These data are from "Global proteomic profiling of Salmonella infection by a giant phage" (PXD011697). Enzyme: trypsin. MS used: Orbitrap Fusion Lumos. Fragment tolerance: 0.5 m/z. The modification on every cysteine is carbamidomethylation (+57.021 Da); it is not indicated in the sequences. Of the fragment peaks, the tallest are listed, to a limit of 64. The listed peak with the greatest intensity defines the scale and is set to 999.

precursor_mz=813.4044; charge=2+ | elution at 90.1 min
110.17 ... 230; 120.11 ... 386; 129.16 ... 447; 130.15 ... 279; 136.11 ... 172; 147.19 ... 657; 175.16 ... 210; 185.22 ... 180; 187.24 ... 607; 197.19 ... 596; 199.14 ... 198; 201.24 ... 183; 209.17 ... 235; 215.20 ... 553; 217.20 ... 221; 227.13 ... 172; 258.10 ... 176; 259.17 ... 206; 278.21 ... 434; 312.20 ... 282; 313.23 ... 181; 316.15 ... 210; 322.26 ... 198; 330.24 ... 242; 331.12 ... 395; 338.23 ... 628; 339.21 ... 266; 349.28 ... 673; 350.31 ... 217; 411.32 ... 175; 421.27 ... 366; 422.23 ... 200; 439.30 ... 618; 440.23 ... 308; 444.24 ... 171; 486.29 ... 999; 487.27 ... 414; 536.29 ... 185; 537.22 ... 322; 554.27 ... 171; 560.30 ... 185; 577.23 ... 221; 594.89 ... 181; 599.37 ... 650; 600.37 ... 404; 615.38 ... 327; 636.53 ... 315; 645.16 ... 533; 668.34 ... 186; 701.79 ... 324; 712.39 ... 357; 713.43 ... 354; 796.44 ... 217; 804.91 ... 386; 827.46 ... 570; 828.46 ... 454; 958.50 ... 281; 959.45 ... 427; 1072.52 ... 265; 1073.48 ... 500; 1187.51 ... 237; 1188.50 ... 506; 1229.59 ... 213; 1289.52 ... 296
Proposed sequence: [Gln->pyro-Glu]-QLLTDNMDILHAMK
Chance of being right: 50%
Other contenders: [Gln->pyro-Glu]-QILTDNMDILHAMK (confidence 50%)
The I/L forms fit the peaks equally well.
Measured neutral mass: 1624.794 Da
Peaks accounted for for the first candidate: 110.17 [immonium H], 129.16 [y1-H2O], 147.19 [y1], 197.19 [a2], 278.21 [y2], 331.12 [y3-H2O], 338.23 [b3], 349.28 [y3], 350.31 [y3 13C], 411.32 [a4], 421.27 [b4-H2O], 439.30 [b4], 486.29 [y4], 487.27 [y4 13C], 536.29 [b5-H2O], 537.22 [b5-NH3 or y9²⁺], 554.27 [b5], 599.37 [y5], 645.16 [y11²⁺], 668.34 [b6], 712.39 [y6], 827.46 [y7], 958.50 [y8], 1072.52 [y9], 1187.51 [y10]